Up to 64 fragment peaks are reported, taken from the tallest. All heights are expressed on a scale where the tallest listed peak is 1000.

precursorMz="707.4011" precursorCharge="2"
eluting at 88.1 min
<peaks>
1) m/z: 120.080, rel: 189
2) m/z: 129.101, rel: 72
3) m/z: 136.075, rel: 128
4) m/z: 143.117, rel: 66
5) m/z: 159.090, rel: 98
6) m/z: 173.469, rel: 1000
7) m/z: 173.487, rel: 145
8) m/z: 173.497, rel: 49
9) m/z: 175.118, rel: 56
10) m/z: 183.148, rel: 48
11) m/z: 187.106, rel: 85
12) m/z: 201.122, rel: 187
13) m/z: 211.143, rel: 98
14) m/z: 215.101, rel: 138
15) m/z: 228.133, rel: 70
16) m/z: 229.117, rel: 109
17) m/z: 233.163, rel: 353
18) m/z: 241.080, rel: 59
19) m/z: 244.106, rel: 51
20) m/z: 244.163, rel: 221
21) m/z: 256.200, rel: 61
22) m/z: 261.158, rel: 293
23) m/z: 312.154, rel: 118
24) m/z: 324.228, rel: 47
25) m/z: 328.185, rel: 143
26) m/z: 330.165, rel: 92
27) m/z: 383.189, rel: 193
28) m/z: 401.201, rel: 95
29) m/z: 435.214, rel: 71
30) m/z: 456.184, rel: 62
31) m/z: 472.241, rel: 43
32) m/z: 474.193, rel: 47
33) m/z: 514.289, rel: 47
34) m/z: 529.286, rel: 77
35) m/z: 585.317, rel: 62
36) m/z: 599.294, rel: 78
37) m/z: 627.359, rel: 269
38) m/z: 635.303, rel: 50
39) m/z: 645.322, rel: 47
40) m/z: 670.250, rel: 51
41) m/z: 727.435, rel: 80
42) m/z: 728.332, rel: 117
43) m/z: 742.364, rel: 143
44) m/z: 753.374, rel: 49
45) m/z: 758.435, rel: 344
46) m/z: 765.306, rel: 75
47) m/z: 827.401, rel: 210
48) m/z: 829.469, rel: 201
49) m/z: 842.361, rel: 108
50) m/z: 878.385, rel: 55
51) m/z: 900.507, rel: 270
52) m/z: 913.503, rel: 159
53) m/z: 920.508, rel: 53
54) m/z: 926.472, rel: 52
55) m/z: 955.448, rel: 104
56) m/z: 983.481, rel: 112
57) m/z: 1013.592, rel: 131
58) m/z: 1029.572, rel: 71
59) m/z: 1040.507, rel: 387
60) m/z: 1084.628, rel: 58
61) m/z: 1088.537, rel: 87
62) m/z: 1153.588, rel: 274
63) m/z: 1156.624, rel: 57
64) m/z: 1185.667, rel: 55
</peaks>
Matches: {"DITALAAPLLSNSK": 0.99}
Modified residues: none
Chemical formula: C62H108N16O21
Bond coverage: 7 of 13
Measured neutral mass: 1412.788 Da
Interpreted peaks: y4 = 435.21; y7 = 758.44; y8 = 829.47; y9 = 900.51; y10 = 1013.59; y11 = 1084.63; y12 = 1185.67; b2 = 229.12; b3 = 330.17; b4 = 401.20; b5 = 514.29; b6 = 585.32; y1-18 = 129.10; b3-18 = 312.15; b4-18 = 383.19; a2 = 201.12; int. PLL = 324.23

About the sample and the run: Taxon: Labeo rohita. Experimental condition: material: intestine tissue; treatment: vehicle (PBS injection); time: 48 hours post infection. The proteins underwent trypsin digestion. Spectra from Orbitrap Fusion, fragmentation method HCD.